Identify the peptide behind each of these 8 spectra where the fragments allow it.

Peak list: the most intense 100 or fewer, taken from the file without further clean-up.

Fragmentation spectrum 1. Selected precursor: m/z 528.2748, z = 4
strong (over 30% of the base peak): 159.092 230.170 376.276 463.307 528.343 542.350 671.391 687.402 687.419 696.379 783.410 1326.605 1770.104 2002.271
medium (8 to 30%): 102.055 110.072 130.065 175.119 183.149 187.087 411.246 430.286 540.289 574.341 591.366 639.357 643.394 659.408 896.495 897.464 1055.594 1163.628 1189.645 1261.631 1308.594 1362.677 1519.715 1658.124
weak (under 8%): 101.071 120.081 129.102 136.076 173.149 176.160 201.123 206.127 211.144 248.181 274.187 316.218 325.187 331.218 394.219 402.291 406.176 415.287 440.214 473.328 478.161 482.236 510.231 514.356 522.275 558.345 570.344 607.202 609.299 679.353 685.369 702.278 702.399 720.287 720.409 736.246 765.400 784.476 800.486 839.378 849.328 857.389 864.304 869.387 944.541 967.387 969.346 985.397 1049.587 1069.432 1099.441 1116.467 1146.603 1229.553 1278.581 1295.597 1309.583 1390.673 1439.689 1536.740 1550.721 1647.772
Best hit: (+229.16)-NVVEIPLNDEEQSK(+229.16) plus a calcium ion in place of two protons (+37.947 Da), site not determined
Match confidence: 90%
Precursor neutral mass: 2109.070 Da
Explained peaks:
671.391 → b4
1326.605 → y9
542.350 → b3
463.307 → y2
230.170 → whole tag
376.276 → y1
1261.631 → b9
102.055 → Imm-E
574.341 → y3-NH3
643.394 → a4
591.366 → y3
1308.594 → y9-H2O
1519.715 → b11
1362.677 → a10
1390.673 → b10
985.397 → y6-NH3
1229.553 → y8
607.202 → internal PLND(+37.95)E
1116.467 → y7
1099.441 → y7-NH3
1439.689 → y10
702.399 → y4-H2O
1550.721 → y11-H2O
478.161 → internal PLND(+37.95)
784.476 → b5
101.071 → Imm-Q
720.409 → y4
514.356 → a3
415.287 → a2
736.246 → internal PLND(+37.95)EE
1647.772 → b12
316.218 → a1
325.187 → internal PLN

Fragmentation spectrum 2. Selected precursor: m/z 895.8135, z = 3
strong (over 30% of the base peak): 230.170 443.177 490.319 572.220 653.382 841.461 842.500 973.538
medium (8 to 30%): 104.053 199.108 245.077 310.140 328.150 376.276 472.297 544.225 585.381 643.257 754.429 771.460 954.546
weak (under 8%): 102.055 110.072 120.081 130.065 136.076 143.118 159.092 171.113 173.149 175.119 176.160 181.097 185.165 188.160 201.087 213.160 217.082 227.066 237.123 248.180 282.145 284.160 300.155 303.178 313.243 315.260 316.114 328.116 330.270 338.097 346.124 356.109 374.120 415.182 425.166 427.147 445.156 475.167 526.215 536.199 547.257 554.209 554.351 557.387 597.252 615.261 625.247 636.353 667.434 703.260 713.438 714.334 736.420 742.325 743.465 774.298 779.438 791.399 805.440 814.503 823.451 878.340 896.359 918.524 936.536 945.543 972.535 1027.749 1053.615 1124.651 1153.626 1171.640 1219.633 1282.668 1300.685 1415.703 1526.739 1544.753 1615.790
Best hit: (+229.16)-LELWAM(+15.99)PTEDEAVISTYNK(+229.16) picked at isotope +1
Match confidence: 45%
Alternatives: (+229.16)-LELWAMP(+15.99)TEDEAVISTYNK(+229.16) picked at isotope +1 45%
The peaks do not settle the modification site.
Precursor neutral mass: 2684.419 Da (M+1 peak)
Explained peaks (top candidate):
842.500 → b5
841.461 → y5
443.177 → internal PTED
490.319 → y2
572.220 → internal PTEDE
230.170 → whole tag
653.382 → y3
954.546 → y6
771.460 → b4
754.429 → y4
376.276 → y1
585.381 → b3
643.257 → internal PTEDEA
310.140 → internal PTE-H2O
472.297 → b2
328.150 → internal PTE
245.077 → internal ED
199.108 → internal PT
104.053 → Imm-M
181.097 → internal PT-H2O
1053.615 → y7
316.114 → internal DEA
171.113 → internal AV
136.076 → Imm-Y
102.055 → Imm-E
823.451 → y5-H2O
356.109 → internal EDE-H2O
743.465 → a4
185.165 → internal VI-CO
201.087 → internal EA
374.120 → internal EDE
1124.651 → y8
346.124 → internal TED
227.066 → internal ED-H2O
814.503 → a5
736.420 → y4-H2O
300.155 → internal EAV
557.387 → a3
159.092 → Imm-W
213.160 → internal VI
143.118 → internal AV-CO
791.399 → y12-NH3++
315.260 → a1
636.353 → y3-NH3
936.536 → y6-H2O
282.145 → internal EAV-H2O
217.082 → internal ED-CO
415.182 → internal DEAV
445.156 → internal EDEA
328.116 → internal TED-H2O
475.167 → internal TEDE

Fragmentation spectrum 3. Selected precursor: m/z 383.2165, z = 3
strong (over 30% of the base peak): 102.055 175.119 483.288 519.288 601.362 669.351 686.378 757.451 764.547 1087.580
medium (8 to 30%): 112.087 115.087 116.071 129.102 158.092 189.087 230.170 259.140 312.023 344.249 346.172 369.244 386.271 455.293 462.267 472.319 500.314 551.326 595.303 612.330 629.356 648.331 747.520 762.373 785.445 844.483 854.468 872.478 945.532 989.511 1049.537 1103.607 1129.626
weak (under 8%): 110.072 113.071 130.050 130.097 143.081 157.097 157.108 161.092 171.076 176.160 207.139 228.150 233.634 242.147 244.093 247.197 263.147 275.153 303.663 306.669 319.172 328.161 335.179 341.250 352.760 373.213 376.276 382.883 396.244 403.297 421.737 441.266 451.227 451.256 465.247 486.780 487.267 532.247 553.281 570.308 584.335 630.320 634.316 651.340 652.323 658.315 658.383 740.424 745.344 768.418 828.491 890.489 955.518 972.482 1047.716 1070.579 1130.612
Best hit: (+229.16)-RNEGVSTR
Match confidence: 99%
Precursor neutral mass: 1146.628 Da
Explained peaks:
175.119 → y1
519.288 → y5
483.288 → b2-NH3
757.451 → a5
601.362 → a3
669.351 → b4-NH3
686.378 → b4
102.055 → Imm-E
872.478 → b6
158.092 → y1-NH3
462.267 → y4
844.483 → a6
386.271 → b1
112.087 → Imm-R-NH3
785.445 → b5
629.356 → b3
762.373 → y7
472.319 → a2
854.468 → b6-H2O
500.314 → b2
230.170 → whole tag
612.330 → b3-NH3
648.331 → y6
259.140 → y2-NH3
346.172 → y3-NH3
129.102 → internal GV-CO
189.087 → internal ST
630.320 → y6-H2O
955.518 → b7-H2O
242.147 → b2-NH3++
487.267 → b7++
306.669 → b3-NH3++
161.092 → internal ST-CO
768.418 → b5-NH3
335.179 → b4-NH3++
745.344 → y7-NH3
157.097 → internal GV
658.383 → a4
157.108 → y1-H2O
244.093 → internal NE
171.076 → internal ST-H2O

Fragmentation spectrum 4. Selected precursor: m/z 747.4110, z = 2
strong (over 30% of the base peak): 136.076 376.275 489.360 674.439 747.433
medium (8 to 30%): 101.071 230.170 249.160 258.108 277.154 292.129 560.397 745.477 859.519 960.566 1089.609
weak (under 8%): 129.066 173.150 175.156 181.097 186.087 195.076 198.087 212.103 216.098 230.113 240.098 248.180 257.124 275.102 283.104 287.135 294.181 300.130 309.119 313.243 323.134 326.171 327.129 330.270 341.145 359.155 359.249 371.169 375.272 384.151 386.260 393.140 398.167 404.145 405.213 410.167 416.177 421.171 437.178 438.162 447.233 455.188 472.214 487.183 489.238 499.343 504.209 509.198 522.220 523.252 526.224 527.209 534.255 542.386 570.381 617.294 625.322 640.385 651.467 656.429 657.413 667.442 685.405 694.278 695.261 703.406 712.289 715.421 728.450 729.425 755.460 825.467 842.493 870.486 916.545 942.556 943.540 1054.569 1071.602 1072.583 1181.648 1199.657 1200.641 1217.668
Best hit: LYQETNANAIK(+229.16)
Match confidence: 99%
Precursor neutral mass: 1492.807 Da
Explained peaks:
376.275 → y1
489.360 → y2
674.439 → y4
136.076 → Imm-Y
560.397 → y3
230.170 → whole tag
249.160 → a2
745.477 → y5
859.519 → y6
101.071 → Imm-Q
960.566 → y7
1089.609 → y8
292.129 → internal YQ
258.108 → internal QE
277.154 → b2
405.213 → b3
657.413 → y4-NH3
341.145 → internal QET-H2O
1199.657 → y9-H2O
943.540 → y7-NH3
230.113 → internal QE-CO
216.098 → internal TN
842.493 → y6-NH3
359.155 → internal QET
240.098 → internal QE-H2O
1200.641 → y9-NH3
421.171 → internal YQE
186.087 → internal NA
1072.583 → y8-NH3
1217.668 → y9
1071.602 → y8-H2O
257.124 → internal ANA
287.135 → internal TNA
728.450 → y5-NH3
534.255 → b4
371.169 → internal NANA
416.177 → internal ETNA
942.556 → y7-H2O
359.249 → y1-NH3
542.386 → y3-H2O
522.220 → internal YQET
300.130 → internal NAN
198.087 → internal TN-H2O
656.429 → y4-H2O
617.294 → b5-H2O

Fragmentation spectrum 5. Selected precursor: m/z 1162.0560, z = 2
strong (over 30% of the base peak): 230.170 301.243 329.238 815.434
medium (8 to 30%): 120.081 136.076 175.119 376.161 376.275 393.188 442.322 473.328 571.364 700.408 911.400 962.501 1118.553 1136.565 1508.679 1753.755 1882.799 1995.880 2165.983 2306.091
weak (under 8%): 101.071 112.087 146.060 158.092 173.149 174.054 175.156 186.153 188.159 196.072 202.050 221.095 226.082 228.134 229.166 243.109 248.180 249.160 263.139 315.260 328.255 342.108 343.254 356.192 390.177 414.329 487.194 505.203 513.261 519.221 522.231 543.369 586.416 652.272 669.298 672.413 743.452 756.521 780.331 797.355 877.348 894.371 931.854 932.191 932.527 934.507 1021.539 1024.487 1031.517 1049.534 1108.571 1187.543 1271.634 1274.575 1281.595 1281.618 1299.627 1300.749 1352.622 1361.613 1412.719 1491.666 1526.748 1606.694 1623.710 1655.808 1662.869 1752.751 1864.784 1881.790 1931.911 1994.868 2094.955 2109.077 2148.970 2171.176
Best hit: (+229.16)-VIEEDFSSYINQFEW(+31.99)R
Match confidence: 90%
Precursor neutral mass: 2322.097 Da
Explained peaks:
230.170 → whole tag
329.238 → b1
301.243 → a1
815.434 → b5
376.161 → y2-NH3
442.322 → b2
571.364 → b3
393.188 → y2
1508.679 → y11
175.119 → y1
700.408 → b4
136.076 → Imm-Y
120.081 → Imm-F
911.400 → y6
1136.565 → b8
962.501 → b6
1118.553 → b8-H2O
243.109 → internal NQ
112.087 → Imm-R-NH3
672.413 → a4
669.298 → y4
1361.613 → y10
1281.618 → b9-H2O
1623.710 → y12
1049.534 → b7
414.329 → a2
1299.627 → b9
158.092 → y1-NH3
543.369 → a3
1274.575 → y9
652.272 → y4-NH3
894.371 → y6-NH3
1024.487 → y7
1187.543 → y8
1881.790 → y14
1412.719 → b10
1752.751 → y13
1031.517 → b7-H2O
1994.868 → y15
1271.634 → a9
797.355 → y5
934.507 → a6
1491.666 → y11-NH3
780.331 → y5-NH3
1526.748 → b11
390.177 → internal NQF
522.231 → y3
101.071 → Imm-Q
1021.539 → a7
356.192 → internal INQ
228.134 → internal IN
1108.571 → a8
519.221 → internal NQFE
505.203 → y3-NH3

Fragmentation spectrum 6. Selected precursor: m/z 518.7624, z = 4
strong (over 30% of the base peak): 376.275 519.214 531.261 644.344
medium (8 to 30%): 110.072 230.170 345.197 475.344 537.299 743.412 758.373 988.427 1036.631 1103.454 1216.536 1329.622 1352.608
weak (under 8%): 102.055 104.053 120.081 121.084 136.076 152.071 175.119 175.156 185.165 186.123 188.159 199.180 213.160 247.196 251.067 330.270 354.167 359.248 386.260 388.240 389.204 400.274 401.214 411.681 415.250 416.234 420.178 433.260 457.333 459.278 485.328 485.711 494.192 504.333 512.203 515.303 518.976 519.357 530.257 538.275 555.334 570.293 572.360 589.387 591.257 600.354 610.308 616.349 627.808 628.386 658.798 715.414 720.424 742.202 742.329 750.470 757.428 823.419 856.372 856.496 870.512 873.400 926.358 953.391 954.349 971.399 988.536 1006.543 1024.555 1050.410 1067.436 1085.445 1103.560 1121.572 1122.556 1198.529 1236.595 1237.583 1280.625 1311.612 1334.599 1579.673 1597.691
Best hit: (+229.16)-DADLVILDDDMNVK(+229.16) plus a calcium ion in place of two protons (+37.947 Da), site not determined
Match confidence: 90%
Precursor neutral mass: 2071.020 Da
Explained peaks:
531.261 → b3
376.275 → y1
644.344 → b4
230.170 → whole tag
1352.608 → b10
743.412 → b5
475.344 → y2
1329.622 → y9
345.197 → b1
1216.536 → y8
1103.454 → y7
1237.583 → b9
572.360 → y3-NH3
104.053 → Imm-M
1597.691 → b12
416.234 → b2
589.387 → y3
1334.599 → b10-H2O
616.349 → a4
1198.529 → y8-H2O
1311.612 → y9-H2O
1122.556 → b8
185.165 → internal LV-CO
715.414 → a5
1085.445 → y7-H2O
856.496 → b6
720.424 → y4
359.248 → y1-NH3
457.333 → y2-H2O
388.240 → a2
1579.673 → b12-H2O
213.160 → internal LV

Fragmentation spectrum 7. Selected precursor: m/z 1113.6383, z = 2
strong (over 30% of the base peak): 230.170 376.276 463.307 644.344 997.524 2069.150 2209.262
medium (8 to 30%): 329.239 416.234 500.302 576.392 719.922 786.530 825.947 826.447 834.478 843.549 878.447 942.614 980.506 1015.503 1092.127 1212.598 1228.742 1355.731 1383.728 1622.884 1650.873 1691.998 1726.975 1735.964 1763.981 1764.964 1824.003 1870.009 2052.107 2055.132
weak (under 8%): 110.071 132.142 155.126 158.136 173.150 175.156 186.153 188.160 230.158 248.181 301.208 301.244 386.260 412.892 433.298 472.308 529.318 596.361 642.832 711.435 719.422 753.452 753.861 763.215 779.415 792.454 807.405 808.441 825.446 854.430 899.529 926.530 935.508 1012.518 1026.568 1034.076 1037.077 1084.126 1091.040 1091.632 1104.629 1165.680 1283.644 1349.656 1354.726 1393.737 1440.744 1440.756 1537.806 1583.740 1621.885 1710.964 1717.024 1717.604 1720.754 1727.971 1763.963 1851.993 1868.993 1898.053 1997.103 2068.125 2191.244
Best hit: (+229.16)-VGNPREDGTQVGPIISK(+229.16) picked at isotope +1
Match confidence: 99%
Precursor neutral mass: 2225.262 Da (M+1 peak)
Explained peaks:
230.170 → whole tag
463.307 → y2
376.276 → y1
997.524 → b7
843.549 → y6
576.392 → y3
500.302 → b3
1228.742 → y10
786.530 → y5
329.239 → b1
825.947 → b14++ isotope
980.506 → b7-NH3
942.614 → y7
386.260 → b2
301.244 → a1
753.452 → b5
472.308 → a3
1104.629 → parent-NH3++
825.446 → b14++
1283.644 → b10

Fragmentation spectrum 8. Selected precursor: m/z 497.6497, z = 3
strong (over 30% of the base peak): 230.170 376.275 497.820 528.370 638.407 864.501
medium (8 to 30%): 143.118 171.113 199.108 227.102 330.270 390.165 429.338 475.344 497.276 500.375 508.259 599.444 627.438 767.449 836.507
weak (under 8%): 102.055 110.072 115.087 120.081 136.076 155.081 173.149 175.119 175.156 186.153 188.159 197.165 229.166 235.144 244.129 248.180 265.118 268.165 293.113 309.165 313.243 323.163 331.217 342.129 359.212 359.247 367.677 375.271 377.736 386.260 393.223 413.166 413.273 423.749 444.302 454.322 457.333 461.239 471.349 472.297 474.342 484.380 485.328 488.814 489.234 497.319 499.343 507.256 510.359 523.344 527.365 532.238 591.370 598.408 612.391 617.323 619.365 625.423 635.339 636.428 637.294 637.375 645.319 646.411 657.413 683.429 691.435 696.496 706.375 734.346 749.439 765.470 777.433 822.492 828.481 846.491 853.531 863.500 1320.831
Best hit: GLK(+229.16)VPEYVK(+229.16)
Match confidence: 99%
Precursor neutral mass: 1489.927 Da
Explained peaks:
528.370 → b3
230.170 → whole tag
864.501 → y5
376.275 → y1
638.407 → y3
143.118 → a2
475.344 → y2
227.102 → internal PE
199.108 → internal PE-CO
767.449 → y4
500.375 → a3
627.438 → b4
171.113 → b2
599.444 → a4
836.507 → b6-NH3
390.165 → internal PEY
749.439 → y4-H2O
136.076 → Imm-Y
457.333 → y2-H2O
471.349 → internal LK(+229.16)
359.247 → y1-NH3
423.749 → y5-H2O++
846.491 → y5-H2O
1320.831 → y7
265.118 → internal EY-CO
510.359 → b3-H2O
489.234 → internal VPEY
102.055 → Imm-E
853.531 → b6
683.429 → internal K(+229.16)VPE
293.113 → internal EY

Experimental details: Origin (species): Staphylococcus aureus. Two-dimensional thermal proteome profiling (temperature and ticagrelor concentration) was used to find proteins whose stability or abundance changes when Staphylococcus aureus lysate or live cells are exposed to the antiplatelet drug ticagrelor. This was part of a study of drug combinations in Gram-positive bacteria, where ticagrelor synergised with cationic antibiotics. The protease here was trypsin. Data were collected on Q Exactive.